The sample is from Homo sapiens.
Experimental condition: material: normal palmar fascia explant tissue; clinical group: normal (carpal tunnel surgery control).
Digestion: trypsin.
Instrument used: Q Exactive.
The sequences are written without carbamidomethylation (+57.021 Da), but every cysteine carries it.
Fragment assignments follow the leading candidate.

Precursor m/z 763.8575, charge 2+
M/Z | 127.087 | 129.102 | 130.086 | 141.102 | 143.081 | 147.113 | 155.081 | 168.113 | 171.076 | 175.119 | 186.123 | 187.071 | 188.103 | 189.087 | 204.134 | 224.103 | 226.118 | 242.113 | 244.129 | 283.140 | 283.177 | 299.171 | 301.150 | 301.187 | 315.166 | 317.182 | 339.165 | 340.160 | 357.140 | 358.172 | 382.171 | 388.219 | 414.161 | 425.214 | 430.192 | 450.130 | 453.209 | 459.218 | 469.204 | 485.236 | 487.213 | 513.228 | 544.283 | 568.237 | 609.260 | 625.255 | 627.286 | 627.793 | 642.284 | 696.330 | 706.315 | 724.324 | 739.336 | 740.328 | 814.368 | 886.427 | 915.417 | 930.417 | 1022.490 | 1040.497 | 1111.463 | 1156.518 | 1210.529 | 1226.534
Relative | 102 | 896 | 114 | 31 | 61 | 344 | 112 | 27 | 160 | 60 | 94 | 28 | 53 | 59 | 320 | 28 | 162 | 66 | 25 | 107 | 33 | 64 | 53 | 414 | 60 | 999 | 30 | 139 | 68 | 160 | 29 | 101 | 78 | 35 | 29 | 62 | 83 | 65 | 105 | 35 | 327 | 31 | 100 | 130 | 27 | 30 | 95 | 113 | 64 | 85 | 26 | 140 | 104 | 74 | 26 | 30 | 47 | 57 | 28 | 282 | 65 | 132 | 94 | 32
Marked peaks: [(127.087, "internal PG-CO"), (129.102, "y1-H2O"), (130.086, "y1-NH3"), (143.081, "internal GP[+15.9949]-CO"), (147.113, "y1"), (155.081, "internal PG"), (171.076, "internal GP[+15.9949]"), (186.123, "y2-H2O"), (187.071, "internal GE"), (204.134, "y2"), (242.113, "internal P[+15.9949]GA"), (244.129, "internal DK"), (283.140, "b3-H2O"), (299.171, "y3-H2O"), (301.150, "b3"), (315.166, "internal KGE"), (317.182, "y3"), (340.160, "b4-H2O"), (357.140, "internal P[+15.9949]GAD"), (358.172, "b4"), (382.171, "internal PGGP[+15.9949]G"), (414.161, "internal P[+15.9949]GADG"), (430.192, "internal DKGE"), (453.209, "internal PGGP[+15.9949]GA"), (459.218, "a5"), (469.204, "b5-H2O"), (487.213, "b5"), (513.228, "internal P[+15.9949]GADGV"), (886.427, "y10"), (1022.490, "y12-H2O"), (1040.497, "y12"), (1111.463, "b13"), (1210.529, "b14")]
Matches:
1) GDKGEPGGP[+15.9949]GADGVP[+15.9949]GK (favoured)
Measured neutral mass: 1525.700 Da